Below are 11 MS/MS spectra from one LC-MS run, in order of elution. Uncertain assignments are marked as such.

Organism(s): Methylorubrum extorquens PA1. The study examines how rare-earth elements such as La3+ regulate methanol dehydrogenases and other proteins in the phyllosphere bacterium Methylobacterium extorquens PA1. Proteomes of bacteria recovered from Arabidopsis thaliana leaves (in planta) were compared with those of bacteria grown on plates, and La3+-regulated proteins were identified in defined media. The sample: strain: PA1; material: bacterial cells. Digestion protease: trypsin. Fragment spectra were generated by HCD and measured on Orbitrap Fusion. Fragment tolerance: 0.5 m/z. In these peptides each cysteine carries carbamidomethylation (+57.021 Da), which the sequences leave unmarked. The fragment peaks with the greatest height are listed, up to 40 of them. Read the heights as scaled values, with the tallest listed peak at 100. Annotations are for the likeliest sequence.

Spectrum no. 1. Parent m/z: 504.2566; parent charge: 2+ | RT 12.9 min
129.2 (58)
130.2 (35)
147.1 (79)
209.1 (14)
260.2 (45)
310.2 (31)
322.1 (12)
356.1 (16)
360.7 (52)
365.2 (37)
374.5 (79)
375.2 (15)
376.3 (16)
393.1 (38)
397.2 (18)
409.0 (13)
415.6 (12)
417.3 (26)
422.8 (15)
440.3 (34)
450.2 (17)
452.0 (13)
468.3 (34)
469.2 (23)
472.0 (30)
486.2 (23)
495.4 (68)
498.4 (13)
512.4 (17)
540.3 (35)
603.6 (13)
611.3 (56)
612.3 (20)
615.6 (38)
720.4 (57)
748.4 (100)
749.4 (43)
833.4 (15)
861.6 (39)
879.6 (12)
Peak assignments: nothing assigned
Proposed sequence: no reliable match

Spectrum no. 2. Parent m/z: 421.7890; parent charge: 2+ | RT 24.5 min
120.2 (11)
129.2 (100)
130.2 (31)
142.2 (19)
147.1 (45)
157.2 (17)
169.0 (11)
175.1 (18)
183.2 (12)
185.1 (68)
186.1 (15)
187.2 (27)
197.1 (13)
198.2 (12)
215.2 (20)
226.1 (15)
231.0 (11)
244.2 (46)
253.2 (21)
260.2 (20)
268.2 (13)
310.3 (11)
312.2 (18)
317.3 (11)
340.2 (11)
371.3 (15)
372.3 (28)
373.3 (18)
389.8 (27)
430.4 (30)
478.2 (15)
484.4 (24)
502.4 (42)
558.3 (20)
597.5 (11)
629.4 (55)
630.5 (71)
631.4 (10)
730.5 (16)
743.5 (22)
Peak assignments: 147.1 y1, 260.2 y2, 373.3 y3, 502.4 y4, 630.5 y5, 743.5 y6, 372.3 y6^2+, 129.2 y1-H2O, 484.4 y4-H2O, 185.1 a2, 631.4 y5 isotope
Proposed sequence: VLKEILK (firm)
Mass error: -0.3 ppm

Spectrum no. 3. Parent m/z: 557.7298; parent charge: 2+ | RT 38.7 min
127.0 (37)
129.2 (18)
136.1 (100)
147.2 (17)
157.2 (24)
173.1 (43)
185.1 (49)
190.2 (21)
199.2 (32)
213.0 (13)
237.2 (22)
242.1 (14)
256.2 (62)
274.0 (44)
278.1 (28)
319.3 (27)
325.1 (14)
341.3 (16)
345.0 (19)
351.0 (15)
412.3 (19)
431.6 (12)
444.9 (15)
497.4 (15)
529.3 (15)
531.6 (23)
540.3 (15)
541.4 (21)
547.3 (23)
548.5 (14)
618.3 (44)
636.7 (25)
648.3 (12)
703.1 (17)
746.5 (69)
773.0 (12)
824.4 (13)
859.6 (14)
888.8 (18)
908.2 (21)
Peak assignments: nothing assigned
Proposed sequence: none found

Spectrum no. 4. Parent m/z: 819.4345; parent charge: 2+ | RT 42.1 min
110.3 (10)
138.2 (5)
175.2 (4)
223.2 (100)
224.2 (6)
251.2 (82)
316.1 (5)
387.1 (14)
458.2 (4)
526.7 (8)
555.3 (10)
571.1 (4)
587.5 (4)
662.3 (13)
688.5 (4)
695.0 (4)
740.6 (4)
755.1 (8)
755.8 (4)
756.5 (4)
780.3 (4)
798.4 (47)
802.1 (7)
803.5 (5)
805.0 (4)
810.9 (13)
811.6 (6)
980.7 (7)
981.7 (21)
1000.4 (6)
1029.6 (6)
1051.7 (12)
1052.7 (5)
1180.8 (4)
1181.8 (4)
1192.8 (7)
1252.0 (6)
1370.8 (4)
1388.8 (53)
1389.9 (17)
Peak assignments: nothing assigned
Proposed sequence: unidentified

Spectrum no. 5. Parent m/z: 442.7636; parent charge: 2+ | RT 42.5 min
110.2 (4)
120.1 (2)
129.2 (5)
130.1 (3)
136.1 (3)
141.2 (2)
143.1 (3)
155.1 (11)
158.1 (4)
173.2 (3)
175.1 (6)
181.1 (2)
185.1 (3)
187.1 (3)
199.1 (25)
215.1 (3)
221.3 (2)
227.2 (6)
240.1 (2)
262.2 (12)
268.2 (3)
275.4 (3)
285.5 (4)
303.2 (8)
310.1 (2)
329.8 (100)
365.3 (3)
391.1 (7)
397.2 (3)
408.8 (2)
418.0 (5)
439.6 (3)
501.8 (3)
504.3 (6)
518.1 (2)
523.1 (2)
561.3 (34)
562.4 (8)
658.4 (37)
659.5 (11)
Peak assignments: 175.1 y1, 262.2 y2, 391.1 y3, 504.3 y4, 561.3 y5, 658.4 y6, 329.8 y6^2+, 227.2 b2, 158.1 y1-NH3, 199.1 a2, 562.4 y5 isotope, 659.5 y6 isotope
Proposed sequence: LLPGIESR (firm)
Mass error: -0.1 ppm

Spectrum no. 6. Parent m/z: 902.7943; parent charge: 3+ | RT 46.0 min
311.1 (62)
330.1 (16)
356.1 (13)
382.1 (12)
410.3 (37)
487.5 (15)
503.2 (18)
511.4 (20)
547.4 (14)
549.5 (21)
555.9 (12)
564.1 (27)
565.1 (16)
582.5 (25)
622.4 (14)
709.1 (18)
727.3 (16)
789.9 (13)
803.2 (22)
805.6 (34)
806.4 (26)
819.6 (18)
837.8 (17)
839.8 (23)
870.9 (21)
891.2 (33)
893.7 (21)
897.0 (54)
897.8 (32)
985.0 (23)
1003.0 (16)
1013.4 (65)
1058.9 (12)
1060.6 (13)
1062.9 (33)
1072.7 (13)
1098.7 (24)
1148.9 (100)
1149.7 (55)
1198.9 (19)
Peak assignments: nothing assigned
Proposed sequence: unknown

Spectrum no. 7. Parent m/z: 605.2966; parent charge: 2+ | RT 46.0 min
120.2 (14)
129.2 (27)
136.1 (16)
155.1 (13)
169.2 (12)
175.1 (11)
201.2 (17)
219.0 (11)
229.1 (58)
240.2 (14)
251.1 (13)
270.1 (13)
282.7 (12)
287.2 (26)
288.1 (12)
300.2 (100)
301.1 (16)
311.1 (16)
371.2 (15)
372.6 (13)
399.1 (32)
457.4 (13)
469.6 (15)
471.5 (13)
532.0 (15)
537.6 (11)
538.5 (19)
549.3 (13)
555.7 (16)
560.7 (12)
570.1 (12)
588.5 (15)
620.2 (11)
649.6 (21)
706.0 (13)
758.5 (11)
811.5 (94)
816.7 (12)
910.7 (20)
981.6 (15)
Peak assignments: nothing assigned
Proposed sequence: none found

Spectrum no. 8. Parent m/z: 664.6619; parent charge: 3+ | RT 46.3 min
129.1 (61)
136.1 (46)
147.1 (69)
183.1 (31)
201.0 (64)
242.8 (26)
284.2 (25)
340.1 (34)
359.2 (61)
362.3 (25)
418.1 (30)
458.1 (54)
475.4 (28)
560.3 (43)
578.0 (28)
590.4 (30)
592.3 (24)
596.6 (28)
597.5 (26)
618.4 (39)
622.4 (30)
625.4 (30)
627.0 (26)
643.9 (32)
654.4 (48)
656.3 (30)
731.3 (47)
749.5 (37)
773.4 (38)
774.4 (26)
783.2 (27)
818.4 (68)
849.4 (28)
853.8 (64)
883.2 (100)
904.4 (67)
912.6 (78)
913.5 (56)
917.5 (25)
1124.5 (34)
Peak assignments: nothing assigned
Proposed sequence: no confident match

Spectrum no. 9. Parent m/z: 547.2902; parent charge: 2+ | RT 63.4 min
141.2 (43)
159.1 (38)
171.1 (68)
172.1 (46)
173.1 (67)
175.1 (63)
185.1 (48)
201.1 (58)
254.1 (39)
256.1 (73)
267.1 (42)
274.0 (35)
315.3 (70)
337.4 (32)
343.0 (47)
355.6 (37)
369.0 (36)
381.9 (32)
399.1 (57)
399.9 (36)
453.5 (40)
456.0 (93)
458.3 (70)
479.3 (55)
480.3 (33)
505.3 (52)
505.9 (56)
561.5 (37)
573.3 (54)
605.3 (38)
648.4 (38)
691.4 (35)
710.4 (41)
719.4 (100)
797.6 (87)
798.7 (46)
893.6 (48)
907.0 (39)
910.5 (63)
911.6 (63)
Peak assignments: nothing assigned
Proposed sequence: unidentified

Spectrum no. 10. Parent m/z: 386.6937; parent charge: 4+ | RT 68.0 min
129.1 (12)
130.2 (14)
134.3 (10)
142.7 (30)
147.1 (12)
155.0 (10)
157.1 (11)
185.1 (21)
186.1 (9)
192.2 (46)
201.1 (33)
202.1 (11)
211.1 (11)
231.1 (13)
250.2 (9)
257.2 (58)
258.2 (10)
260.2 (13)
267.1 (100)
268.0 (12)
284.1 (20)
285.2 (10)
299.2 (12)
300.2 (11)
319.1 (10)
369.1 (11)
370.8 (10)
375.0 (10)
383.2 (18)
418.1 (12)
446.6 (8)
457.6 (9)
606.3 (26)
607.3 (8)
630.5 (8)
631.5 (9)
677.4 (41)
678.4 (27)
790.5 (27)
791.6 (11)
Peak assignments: nothing assigned
Proposed sequence: unassigned

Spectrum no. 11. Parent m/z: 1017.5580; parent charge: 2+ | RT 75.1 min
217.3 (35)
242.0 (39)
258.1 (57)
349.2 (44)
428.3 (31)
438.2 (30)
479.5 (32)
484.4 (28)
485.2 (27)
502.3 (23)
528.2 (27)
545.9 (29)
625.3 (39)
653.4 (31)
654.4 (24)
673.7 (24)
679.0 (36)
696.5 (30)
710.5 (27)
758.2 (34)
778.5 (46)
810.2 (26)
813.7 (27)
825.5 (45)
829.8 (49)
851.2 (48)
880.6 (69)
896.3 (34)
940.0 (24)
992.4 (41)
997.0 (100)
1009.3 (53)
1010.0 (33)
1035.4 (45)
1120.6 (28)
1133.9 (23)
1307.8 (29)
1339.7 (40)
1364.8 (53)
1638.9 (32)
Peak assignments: nothing assigned
Proposed sequence: not identified